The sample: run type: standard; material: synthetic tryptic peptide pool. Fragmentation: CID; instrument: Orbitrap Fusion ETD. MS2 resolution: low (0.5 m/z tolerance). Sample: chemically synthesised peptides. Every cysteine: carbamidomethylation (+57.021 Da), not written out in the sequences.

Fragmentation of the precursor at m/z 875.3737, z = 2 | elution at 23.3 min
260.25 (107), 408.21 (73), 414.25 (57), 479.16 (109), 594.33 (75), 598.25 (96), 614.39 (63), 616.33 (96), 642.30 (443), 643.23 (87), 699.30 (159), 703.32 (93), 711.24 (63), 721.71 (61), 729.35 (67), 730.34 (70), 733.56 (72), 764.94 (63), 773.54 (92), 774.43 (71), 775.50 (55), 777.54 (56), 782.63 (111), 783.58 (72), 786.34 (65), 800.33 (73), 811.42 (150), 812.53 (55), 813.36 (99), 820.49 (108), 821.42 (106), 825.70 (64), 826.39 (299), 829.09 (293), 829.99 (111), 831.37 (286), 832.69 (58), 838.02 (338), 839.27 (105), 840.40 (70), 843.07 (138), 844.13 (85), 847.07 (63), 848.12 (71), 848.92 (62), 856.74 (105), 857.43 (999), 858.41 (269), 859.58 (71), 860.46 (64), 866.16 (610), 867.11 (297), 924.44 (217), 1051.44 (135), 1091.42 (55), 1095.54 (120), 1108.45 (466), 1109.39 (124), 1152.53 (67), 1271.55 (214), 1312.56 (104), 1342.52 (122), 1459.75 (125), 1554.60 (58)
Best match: GGGHVAYGPQGNGCFSQG
Confidence in the match: very high, 99%
Formula: C73H104N24O25S | Theoretical neutral mass: 1748.7325 Da | Precursor error: +0.2 ppm | Bond coverage: 10 of 17 | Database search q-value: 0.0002 | Precursor neutral mass: 1748.733 Da | Specificity: one end was not made by the enzyme | Order taken from the database: G2-V5, P9-Q10, G11-N12, S16-G18
Peak assignments:
408.21,b5
479.16,b6
598.25,y5
614.39,a7
642.30,b7
643.23,b7 M+1
699.30,b8
730.34,b15++
826.39,y8
838.02,b17++ or y17-H2O++
847.07,y17++
866.16,prec-H2O++
924.44,b10
1051.44,y10
1091.42,y11-NH3
1095.54,b12
1108.45,y11
1109.39,y11 M+1
1152.53,b13
1271.55,y12
1312.56,b14
1342.52,y13
1459.75,b15